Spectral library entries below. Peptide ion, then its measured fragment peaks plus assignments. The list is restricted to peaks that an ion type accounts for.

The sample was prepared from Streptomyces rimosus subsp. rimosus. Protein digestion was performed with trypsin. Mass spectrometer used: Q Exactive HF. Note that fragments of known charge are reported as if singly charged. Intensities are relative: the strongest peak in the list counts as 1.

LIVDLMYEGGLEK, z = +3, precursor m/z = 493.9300
- 102.056:0.208 <imm E>
- 104.054:0.378 <imm M>
- 129.103:0.199 <y1-H2O>
- 130.087:0.098 <y1-NH3>
- 136.076:1.000 <imm Y>
- 147.113:0.194 <y1>
- 199.181:0.377 <a2>
- 227.176:0.246 <b2>
- 228.135:0.096 <GGL internal>
- 244.092:0.025 <EGG internal>
- 258.146:0.156 <y2-H2O>
- 276.157:0.140 <y2>
- 326.245:0.030 <b3>
- 328.186:0.338 <IVD internal>
- 357.177:0.061 <EGGL internal>
- 360.160:0.057 <DLM internal>
- 389.241:0.039 <y3>
- 441.271:0.262 <b4>
- 446.263:0.046 <y4>
- 503.285:0.381 <y5>
- 526.361:0.035 <a5>
- 554.356:0.039 <b5>
- 614.322:0.236 <y6-H2O>
- 632.329:0.289 <y6>
- 795.391:0.306 <y7>
- 926.427:0.029 <y8>
Match confidence: confident, 99%

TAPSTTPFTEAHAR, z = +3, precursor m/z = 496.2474
- 110.072:0.796 <imm H>
- 112.087:0.082 <imm R-NH3>
- 120.081:0.297 <imm F>
- 145.098:0.471 <a2>
- 155.082:0.248 <b2-H2O>
- 158.093:0.098 <y1-NH3>
- 173.092:0.143 <b2>
- 175.120:0.961 <y1>
- 246.156:0.064 <y2>
- 454.255:0.185 <y4>
- 455.736:0.115 <y8-H2O^2+>
- 583.296:0.120 <y5>
- 684.348:0.325 <y6>
- 928.464:1.000 <y8>
Match confidence: confident, 99%

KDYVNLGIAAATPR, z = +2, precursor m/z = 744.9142
- 136.076:0.084 <imm Y>
- 143.118:0.029 <LG-CO internal>
- 171.113:0.043 <LG internal>
- 175.119:0.212 <y1>
- 186.124:0.042 <VN-CO internal>
- 200.140:0.039 <NL-CO internal>
- 214.119:0.030 <VN internal>
- 226.119:0.147 <b2-H2O>
- 227.103:0.072 <b2-NH3>
- 228.136:0.049 <NL internal>
- 244.130:0.243 <b2>
- 255.146:0.092 <y2-NH3>
- 272.171:0.110 <y2>
- 279.099:0.050 <DY internal>
- 373.221:0.051 <y3>
- 379.199:0.041 <a3>
- 389.184:0.059 <b3-H2O>
- 390.168:0.044 <b3-NH3>
- 407.193:0.115 <b3>
- 444.258:0.057 <y4>
- 478.269:0.142 <a4>
- 488.254:0.037 <b4-H2O>
- 506.266:0.147 <b4>
- 515.298:0.121 <y5>
- 586.334:0.317 <y6>
- 603.277:0.099 <b5-NH3>
- 620.307:0.034 <b5>
- 699.419:0.147 <y7>
- 705.394:0.062 <a6>
- 716.362:0.083 <b6-NH3>
- 733.390:0.104 <b6>
- 735.907:0.067 <parent-H2O^2+>
- 756.438:1.000 <y8>
- 869.523:0.363 <y9>
- 966.543:0.040 <y10-NH3>
- 983.567:0.864 <y10>
- 1082.635:0.172 <y11>
- 1245.696:0.277 <y12>
- 1360.725:0.304 <y13>
Match confidence: confident, 99%

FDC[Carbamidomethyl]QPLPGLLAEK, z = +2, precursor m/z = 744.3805
- 211.144:0.020 <PL internal>
- 235.108:0.041 <a2>
- 258.146:0.018 <y2-H2O>
- 263.103:0.104 <b2>
- 268.166:0.025 <LPG internal>
- 276.066:0.036 <DC[Carbamidomethyl] internal>
- 276.156:0.018 <y2>
- 289.097:0.197 <C[Carbamidomethyl]Q internal>
- 329.183:0.012 <y3-H2O>
- 339.204:0.012 <QPL internal>
- 347.193:0.052 <y3>
- 381.250:0.028 <LPGL internal>
- 395.139:0.035 <a3>
- 404.123:0.048 <DC[Carbamidomethyl]Q internal>
- 423.134:0.171 <b3>
- 452.290:0.029 <PGLLA internal>
- 460.277:0.047 <y4>
- 478.306:0.013 <PLPGL internal>
- 533.184:0.015 <b4-H2O>
- 551.193:0.066 <b4>
- 581.331:0.042 <PGLLAE internal>
- 591.388:0.033 <PLPGLL internal>
- 630.384:0.017 <y6>
- 648.243:0.014 <b5>
- 709.427:0.020 <y7-H2O>
- 727.437:0.583 <y7>
- 761.331:0.017 <b6>
- 840.519:0.037 <y8>
- 937.574:1.000 <y9>
- 1047.625:0.023 <y10-H2O>
- 1048.609:0.107 <y10-NH3>
- 1065.642:0.017 <y10>
- 1225.662:0.011 <y11>
Match confidence: confident, 99%

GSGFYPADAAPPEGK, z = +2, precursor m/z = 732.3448
- 120.081:0.223 <imm F>
- 129.103:0.074 <y1-H2O>
- 136.076:0.163 <imm Y>
- 141.102:0.029 <PA-CO internal>
- 147.113:0.060 <y1>
- 169.097:0.061 <PA internal>
- 184.072:0.057 <b3-H2O>
- 202.081:0.042 <b3>
- 204.135:0.048 <y2>
- 284.126:0.061 <PAD internal>
- 321.157:0.221 <a4>
- 324.155:0.026 <PPE internal>
- 349.153:0.090 <b4>
- 355.159:0.037 <PADA internal>
- 426.197:0.051 <PADAA internal>
- 430.232:0.051 <y4>
- 484.219:0.143 <a5>
- 494.203:0.032 <b5-H2O>
- 509.274:0.054 <y5-H2O>
- 512.213:0.024 <b5>
- 527.284:1.000 <y5>
- 558.270:0.042 <y11^2+>
- 598.320:0.077 <y6>
- 669.353:0.059 <y7>
- 784.382:0.086 <y8>
- 855.414:0.063 <y9>
- 919.400:0.028 <b10-H2O>
- 952.474:0.650 <y10>
- 1115.534:0.083 <y11>
Match confidence: confident, 99%

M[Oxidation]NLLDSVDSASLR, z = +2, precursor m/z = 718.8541
- 158.092:0.021 <y1-NH3>
- 173.129:0.019 <SL-CO internal>
- 175.119:0.179 <y1>
- 198.088:0.105 <b2-CH4SO>
- 200.139:0.020 <NL-CO internal>
- 201.124:0.022 <SL internal>
- 228.135:0.023 <NL internal>
- 245.059:0.096 <b2-NH3>
- 262.086:0.804 <b2>
- 288.203:0.024 <y2>
- 311.173:0.152 <b3-CH4SO>
- 347.175:0.055 <a3>
- 357.159:0.045 <b3-H2O>
- 358.143:0.101 <b3-NH3>
- 375.170:0.781 <b3>
- 375.237:0.042 <y3>
- 446.277:0.037 <y4>
- 533.306:0.360 <y5>
- 630.328:0.023 <y6-H2O>
- 648.332:0.321 <y6>
- 710.340:0.022 <parent-NH3^2+>
- 747.401:0.135 <y7>
- 816.422:0.026 <y8-H2O>
- 834.433:0.565 <y8>
- 931.448:0.092 <y9-H2O>
- 949.460:1.000 <y9>
- 1044.532:0.060 <y10-H2O>
- 1062.545:0.911 <y10>
- 1175.628:0.275 <y11>
- 1289.675:0.035 <y12>
Match confidence: confident, 99%